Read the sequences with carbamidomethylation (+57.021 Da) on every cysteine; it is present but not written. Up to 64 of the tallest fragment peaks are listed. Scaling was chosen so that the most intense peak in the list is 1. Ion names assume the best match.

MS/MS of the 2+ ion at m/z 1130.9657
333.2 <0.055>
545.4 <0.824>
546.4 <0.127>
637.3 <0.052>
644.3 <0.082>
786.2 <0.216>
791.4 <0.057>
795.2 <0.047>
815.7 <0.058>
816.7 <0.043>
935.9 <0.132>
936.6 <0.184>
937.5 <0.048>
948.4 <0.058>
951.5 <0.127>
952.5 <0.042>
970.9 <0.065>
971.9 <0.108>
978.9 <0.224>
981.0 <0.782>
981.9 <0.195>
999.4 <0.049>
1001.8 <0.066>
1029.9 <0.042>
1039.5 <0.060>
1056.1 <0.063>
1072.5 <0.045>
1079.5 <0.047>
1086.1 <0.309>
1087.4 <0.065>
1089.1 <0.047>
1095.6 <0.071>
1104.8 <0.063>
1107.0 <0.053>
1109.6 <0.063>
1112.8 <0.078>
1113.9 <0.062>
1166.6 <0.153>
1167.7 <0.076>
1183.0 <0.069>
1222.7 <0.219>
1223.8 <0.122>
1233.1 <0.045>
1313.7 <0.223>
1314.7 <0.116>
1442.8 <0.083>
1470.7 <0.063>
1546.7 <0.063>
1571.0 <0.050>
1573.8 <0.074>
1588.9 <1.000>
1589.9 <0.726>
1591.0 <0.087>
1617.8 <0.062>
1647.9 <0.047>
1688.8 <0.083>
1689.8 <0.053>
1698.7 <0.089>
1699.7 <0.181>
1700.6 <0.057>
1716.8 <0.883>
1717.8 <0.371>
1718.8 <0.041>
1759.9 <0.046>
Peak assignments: 333.2 y3; 545.4 y5; 644.3 y6; 951.5 y8; 1079.5 y9; 1166.6 y10; 1313.7 y11; 1442.8 y12; 1573.8 y13; 1688.8 y14; 1759.9 y15; 948.4 b8; 1095.6 b9; 1470.7 b12; 1716.8 b14; 1698.7 b14-H2O; 1699.7 b14-NH3; 546.4 y5 isotope; 952.5 y8 isotope; 1167.7 y10 isotope; 1314.7 y11 isotope; 1689.8 y14 isotope; 1700.6 b14-NH3 isotope; 1717.8 b14 isotope
Shortlist:
1) CVQNADMEFSQCFVPDSAR: almost certain
Modifications: only the fixed ones
Elemental formula: C93H141N27O33S3
Theoretical neutral mass: 2259.9347 Da
Precursor mass error: -7.9 ppm
Matched intensity: 41%
Bonds covered: 12 of 18
Measured neutral mass: 2259.917 Da

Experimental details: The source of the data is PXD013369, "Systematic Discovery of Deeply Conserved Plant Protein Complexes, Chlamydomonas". The material is from Chlamydomonas reinhardtii. Proteolysis: trypsin. Fragment masses are of low resolution, good to about 0.5 m/z.